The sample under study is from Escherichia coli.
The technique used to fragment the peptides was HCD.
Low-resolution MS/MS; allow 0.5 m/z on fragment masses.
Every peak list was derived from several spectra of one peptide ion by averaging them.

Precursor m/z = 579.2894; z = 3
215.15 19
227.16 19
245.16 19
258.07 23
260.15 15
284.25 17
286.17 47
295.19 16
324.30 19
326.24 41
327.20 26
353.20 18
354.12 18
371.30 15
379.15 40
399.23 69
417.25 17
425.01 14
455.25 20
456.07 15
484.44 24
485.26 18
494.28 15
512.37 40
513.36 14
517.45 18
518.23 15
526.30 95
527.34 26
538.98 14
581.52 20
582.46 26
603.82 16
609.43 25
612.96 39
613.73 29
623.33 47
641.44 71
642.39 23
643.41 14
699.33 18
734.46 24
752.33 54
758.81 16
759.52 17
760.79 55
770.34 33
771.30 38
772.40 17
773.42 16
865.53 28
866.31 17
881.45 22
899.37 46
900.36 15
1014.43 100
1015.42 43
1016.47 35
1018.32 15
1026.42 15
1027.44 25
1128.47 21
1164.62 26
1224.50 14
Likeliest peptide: LLN[Deamidated]GIPIDEEDFFGR (0.99)
Modified residues: deamidation on N3 | Formula: C79H118N18O26 | Monoisotopic mass: 1734.8465 Da | Intensity explained: 46% | Bond coverage: 10 of 14 | Protein: USG-1 protein (usg, P08390) | Order not fixed by the main ion series: N3-G4, F13-R15
Annotated peaks: y3 at 379.15, y4 at 526.30, y5 at 641.44, y6 at 770.34, y7 at 899.37, y8 at 1014.43, y10 at 1224.50, y10(2+) at 612.96, b2 at 227.16, b4 at 399.23, b5 at 512.37, b6 at 609.43, y2-NH3 at 215.15, y5-H2O at 623.33, y10-H2O(2+) at 603.82, b3-H2O at 324.30, b5-H2O at 494.28, b5 13C at 513.36, y4 13C at 527.34, y5 13C at 642.39, y7 13C at 900.36, y8 13C at 1015.42